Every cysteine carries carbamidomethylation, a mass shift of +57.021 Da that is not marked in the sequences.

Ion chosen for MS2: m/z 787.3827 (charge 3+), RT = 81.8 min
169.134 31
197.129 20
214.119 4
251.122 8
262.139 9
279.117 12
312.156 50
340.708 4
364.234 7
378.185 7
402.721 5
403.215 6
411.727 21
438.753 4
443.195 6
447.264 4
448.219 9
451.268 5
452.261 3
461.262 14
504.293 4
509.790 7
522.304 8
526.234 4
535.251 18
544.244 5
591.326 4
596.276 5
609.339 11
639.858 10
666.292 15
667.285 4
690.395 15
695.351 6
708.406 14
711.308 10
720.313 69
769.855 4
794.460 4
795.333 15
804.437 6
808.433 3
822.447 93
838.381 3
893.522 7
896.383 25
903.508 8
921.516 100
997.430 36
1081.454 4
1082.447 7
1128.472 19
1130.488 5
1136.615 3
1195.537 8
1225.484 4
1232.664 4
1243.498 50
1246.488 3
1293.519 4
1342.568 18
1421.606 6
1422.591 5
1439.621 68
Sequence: LLHSASVNVPVDMTTEMSWDK (0.99)
Modifications: none | Molecular formula: C102H162N26O34S2 | Calculated mass: 2359.1188 Da | Matched intensity: 88% | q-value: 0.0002 | Order not shown by the fragments: L1-H3, D20-K21
Explained peaks:
169.13,internal-VP-CO
197.13,internal-VP
214.12,internal-VN
262.14,y2
312.16,internal-PVD
364.23,b3
402.72,b8-H2O^2
403.22,b8-NH3^2
411.73,b8^2
443.20,internal-PVDM
448.22,y3
451.27,b4
452.26,b9-H2O^2
461.26,b9^2
504.29,b5-H2O
509.79,b10^2
522.30,b5
535.25,y4
544.24,internal-PVDMT
591.33,b6-H2O
609.34,b6
666.29,y5
690.40,b7-H2O
708.41,b7
711.31,y12-H2O^2
720.31,y12^2
769.86,y13^2
795.33,y6
804.44,b8-H2O
822.45,b8
893.52,a9
896.38,y7
903.51,b9-H2O
921.52,b9
997.43,y8
1128.47,y9
1225.48,y10-H2O
1232.66,b12
1243.50,y10
1342.57,y11
1421.61,y12-H2O
1422.59,y12-NH3
1439.62,y12

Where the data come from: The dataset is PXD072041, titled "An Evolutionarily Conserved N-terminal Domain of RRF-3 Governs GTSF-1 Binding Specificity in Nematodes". The study's record names Caenorhabditis briggsae and Pristionchus pacificus. Sample conditions: material: whole animals (gravid adults); genotype: wild type; treatment: IgG control (rabbit IgG); time: adult; extract: immunoprecipitation. Proteolysis: trypsin. Fragment spectra were generated by HCD and measured on Q Exactive Plus.